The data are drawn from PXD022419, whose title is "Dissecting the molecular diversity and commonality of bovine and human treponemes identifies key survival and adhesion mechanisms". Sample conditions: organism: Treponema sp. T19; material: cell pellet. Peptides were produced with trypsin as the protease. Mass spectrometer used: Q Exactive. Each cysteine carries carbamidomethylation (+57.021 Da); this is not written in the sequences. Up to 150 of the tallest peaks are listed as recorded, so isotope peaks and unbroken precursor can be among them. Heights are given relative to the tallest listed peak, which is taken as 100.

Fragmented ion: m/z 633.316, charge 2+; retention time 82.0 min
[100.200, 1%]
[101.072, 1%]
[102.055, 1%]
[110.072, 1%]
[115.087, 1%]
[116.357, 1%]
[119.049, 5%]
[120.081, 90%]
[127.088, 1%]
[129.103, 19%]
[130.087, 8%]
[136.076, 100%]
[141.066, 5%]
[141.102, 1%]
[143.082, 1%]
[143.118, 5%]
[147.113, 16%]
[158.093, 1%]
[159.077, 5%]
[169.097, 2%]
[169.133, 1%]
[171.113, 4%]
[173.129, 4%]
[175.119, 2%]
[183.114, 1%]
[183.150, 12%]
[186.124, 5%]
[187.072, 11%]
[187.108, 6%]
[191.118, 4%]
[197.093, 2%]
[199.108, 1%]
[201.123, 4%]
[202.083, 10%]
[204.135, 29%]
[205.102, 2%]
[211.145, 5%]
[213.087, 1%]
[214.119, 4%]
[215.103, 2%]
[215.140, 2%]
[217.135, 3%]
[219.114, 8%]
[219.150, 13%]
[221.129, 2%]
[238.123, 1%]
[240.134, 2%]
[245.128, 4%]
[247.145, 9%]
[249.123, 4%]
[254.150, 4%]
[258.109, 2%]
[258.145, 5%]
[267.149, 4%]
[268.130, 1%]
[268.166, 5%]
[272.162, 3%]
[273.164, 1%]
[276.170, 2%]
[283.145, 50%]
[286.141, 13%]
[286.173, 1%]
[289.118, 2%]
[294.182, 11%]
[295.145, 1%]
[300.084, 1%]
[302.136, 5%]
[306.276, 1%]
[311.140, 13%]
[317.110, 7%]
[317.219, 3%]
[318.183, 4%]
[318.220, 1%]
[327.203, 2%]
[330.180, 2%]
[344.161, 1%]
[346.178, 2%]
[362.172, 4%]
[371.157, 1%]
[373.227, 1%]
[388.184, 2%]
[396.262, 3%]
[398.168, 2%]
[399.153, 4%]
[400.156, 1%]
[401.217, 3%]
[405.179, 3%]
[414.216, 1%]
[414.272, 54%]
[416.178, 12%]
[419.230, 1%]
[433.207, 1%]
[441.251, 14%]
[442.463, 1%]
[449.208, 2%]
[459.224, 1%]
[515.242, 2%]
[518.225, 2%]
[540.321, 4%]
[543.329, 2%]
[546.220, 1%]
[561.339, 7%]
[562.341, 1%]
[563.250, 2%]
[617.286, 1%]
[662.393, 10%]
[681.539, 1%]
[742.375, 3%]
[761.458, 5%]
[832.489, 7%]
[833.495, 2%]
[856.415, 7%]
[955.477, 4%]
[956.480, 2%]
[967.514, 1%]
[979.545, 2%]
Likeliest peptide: YFVNSDVFFK (confidence 99%)
Modified residues: none | Molecular formula: C63H84N12O16 | Calculated monoisotopic mass: 1264.6128 Da | Matched intensity: 56% | Bonds covered: 7 of 9
Peak annotations: 147.113 is y1 | 294.182 is y2 | 441.251 is y3 | 540.321 is y4 | 742.375 is y6 | 856.415 is y7 | 311.140 is b2 | 129.103 is y1-H2O | 130.087 is y1-NH3 | 276.170 is y2-H2O | 283.145 is a2 | 186.124 is int. VN-CO | 187.108 is int. DV-CO | 202.083 is int. NS | 214.119 is int. VN | 215.103 is int. DV | 219.150 is int. FV-CO | 247.145 is int. FV | 267.149 is int. FF-CO | 295.145 is int. FF | 302.136 is int. SDV | 317.110 is int. NSD | 362.172 is int. DVF | 416.178 is int. VNSD | 120.081 is F immonium | 136.076 is Y immonium
Another precursor seems to contribute: ADVFAVTFPIGK, 2+, precursor 632.85. Ions: 187.072 is b2 | 204.135 is y2 | 286.141 is b3 | 317.219 is y3 | 414.272 is y4 | 433.207 is b4 | 561.339 is y5 | 662.393 is y6 | 761.458 is y7 | 832.489 is y8